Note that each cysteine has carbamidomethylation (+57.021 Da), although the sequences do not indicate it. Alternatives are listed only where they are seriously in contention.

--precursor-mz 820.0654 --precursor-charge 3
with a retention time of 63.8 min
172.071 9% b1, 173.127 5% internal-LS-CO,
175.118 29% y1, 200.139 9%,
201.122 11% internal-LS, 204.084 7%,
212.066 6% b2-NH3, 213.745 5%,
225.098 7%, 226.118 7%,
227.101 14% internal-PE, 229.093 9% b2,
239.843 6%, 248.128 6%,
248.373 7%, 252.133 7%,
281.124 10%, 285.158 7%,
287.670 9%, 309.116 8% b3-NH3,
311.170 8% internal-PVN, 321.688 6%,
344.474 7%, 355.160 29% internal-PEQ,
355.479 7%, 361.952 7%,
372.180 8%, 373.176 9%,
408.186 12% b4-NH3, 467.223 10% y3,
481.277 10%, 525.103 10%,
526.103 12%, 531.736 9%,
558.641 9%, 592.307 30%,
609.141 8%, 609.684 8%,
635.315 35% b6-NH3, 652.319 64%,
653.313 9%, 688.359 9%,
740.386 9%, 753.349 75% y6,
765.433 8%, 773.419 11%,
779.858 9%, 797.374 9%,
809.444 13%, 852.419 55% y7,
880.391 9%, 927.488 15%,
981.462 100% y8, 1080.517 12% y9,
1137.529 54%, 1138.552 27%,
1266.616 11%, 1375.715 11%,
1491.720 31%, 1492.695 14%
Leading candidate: [Carbamyl]-QGPVNLLSDPEQGVEVTGQYER
Posterior probability: 0.90
Runners-up: -
Chemical formula: C104H164N30O39; Monoisotopic mass: 2457.1772 Da; Bonds covered: 8 of 21; Protein's organism: Homo sapiens; Neutral mass: 2457.174 Da; Residues the ladder does not order: P3-G13, T17-Q19, Y20-E21

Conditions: The sample was prepared from Homo sapiens. The sample: material: urine; method: MStern blot, Q Exactive, 75 min gradient, DDA. Enzyme used for proteolysis: trypsin. Acquired with HCD fragmentation.